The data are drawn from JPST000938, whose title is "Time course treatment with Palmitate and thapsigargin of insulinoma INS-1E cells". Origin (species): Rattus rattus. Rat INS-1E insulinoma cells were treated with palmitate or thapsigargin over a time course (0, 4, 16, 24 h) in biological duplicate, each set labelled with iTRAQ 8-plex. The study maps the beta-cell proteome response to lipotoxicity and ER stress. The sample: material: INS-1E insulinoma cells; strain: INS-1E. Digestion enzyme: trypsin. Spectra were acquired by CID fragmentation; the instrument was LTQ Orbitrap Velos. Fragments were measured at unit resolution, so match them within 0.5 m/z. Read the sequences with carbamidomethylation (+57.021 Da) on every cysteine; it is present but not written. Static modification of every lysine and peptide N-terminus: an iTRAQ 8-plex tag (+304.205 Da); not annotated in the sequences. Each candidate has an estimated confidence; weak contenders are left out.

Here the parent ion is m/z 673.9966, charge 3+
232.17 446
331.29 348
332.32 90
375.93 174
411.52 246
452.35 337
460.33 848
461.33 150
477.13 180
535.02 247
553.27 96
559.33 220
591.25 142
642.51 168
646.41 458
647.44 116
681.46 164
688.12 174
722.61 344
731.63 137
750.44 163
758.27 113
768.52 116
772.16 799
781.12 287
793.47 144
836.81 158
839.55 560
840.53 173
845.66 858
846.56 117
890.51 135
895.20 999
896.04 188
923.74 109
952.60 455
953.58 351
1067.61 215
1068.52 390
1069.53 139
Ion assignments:
m/z 232.17: y2 +GR
m/z 331.29: y3 +V
m/z 460.33: y4 +E
m/z 559.33: y5 +V
m/z 646.41: y6 +S
m/z 793.47: y7 +M[Oxidation]
m/z 1068.52: y9 +DC
m/z 535.02: y9++
m/z 591.25: y10++ +L
m/z 452.35: b1 +F
m/z 553.27: b2 +T
m/z 681.46: b3 +Q
m/z 768.52: b4 +S
m/z 839.55: b5 +A
m/z 952.60: b6 +L
m/z 1067.61: b7 +D
m/z 688.12: b9++ +CM[Oxidation]
m/z 731.63: b10++ +S
m/z 781.12: b11++ +V
m/z 845.66: b12++ +E
m/z 895.20: b13++ +V
m/z 923.74: b14++ +G
m/z 750.44: b4-H2O
m/z 722.61: b10-H2O++
m/z 772.16: b11-H2O++
m/z 477.13: y8++ or b6++
m/z 461.33: y4 iso1
m/z 647.44: y6 iso1
m/z 840.53: b5 iso1
m/z 1069.53: y9 iso1
Leading candidate: FTQSALDCM[Oxidation]SVEVGR
Est. probability: 99%
Alternative assignments: n/a
Modified residues: oxidation on M9
Elemental formula: C77[13C]7H138N23[15N]O29S2
Monoisotopic mass: 2018.9708 Da
Mass error: -1.4 ppm
Matched intensity: 85%
Precursor neutral mass: 2018.968 Da
Residues the ladder does not order: none